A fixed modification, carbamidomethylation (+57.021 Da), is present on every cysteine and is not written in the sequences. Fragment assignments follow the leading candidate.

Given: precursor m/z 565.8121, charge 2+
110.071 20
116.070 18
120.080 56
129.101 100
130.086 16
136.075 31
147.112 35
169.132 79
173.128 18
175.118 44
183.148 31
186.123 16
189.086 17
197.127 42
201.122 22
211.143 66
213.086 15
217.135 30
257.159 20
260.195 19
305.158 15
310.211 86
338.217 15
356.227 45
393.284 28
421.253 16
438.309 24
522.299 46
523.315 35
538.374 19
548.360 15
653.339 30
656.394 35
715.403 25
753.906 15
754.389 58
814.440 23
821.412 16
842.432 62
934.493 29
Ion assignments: 147.112: y1, 260.195: y2, 821.412: y7, 934.493: y8, 197.127: b2, 310.211: b3, 129.101: y1-18, 130.086: y1-17, 169.132: a2, 120.080: imm. F
Putative IDs:
* PVINNFADLK 90%
Mods: none
Elemental formula: C52H83N13O15
Precursor error: -3.1 ppm
Matched intensity: 36%
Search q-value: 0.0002
Order not shown by the fragments: P1-V2, N4-D8

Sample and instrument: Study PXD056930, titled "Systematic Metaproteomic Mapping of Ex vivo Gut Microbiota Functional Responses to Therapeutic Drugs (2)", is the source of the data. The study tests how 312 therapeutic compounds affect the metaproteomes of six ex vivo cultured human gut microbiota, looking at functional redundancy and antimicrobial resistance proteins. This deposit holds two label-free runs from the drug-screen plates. Sample conditions: organism: human gut metagenome; material: feces (ex vivo cultured gut microbiota). Digestion enzyme: trypsin. The mass spectrometer used was Orbitrap Exploris 480, with HCD as the fragmentation method.